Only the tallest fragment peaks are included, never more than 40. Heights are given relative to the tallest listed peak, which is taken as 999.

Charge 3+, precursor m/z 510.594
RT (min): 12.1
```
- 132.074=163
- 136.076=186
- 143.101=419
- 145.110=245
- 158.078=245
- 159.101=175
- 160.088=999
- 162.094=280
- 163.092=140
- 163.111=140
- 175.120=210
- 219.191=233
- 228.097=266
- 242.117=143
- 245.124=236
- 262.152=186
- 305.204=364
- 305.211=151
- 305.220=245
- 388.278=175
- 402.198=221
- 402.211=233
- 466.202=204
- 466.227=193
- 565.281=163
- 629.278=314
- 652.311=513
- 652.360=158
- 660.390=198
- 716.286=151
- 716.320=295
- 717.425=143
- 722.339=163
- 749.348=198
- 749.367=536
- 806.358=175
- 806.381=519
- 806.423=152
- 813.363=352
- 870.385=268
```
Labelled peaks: {"175.12": "y1 +R", "262.15": "y2 +S", "629.28": "y5 +YGM[Oxidation]", "813.36": "y7 +PS", "870.39": "y8 +G", "228.10": "b2 +[Acetyl]-AN", "717.43": "b4 +K[iTRAQ8plex]G", "245.12": "y2-NH3", "402.21": "y4-CH4SO", "565.28": "y5-CH4SO", "652.31": "y6-CH4SO", "749.37": "y7-CH4SO", "806.38": "y8-CH4SO", "242.12": "int(GPS)", "136.08": "imm Y"}
Matches:
1. [Acetyl]-ANK[iTRAQ8plex]GPSYGM[Oxidation]SR	99%
Chemical formula: C57[13C]7H104N19[15N]O21S; Matched intensity: 41%; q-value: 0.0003; Source protein: Transgelin (Tagln, P37804); Neutral mass: 1528.760 Da; Stretches of unproven order: A1-N2, P5-S6, Y7-M9

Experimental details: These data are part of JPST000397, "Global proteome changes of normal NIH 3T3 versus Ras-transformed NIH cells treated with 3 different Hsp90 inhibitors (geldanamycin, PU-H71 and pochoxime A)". Biological source: Mus musculus. Sample details: material: cultured fibroblast cells; time: 24 h treatment; medium: DMEM with 10% fetal bovine serum; mixed in run: normal NIH-3T3 and Ras-transformed NIH-3T3 cells treated with vehicle (DMSO), geldanamycin, PU-H71 or pochoxime A. Digestion protease: trypsin. Instrument for these spectra: TripleTOF 5600.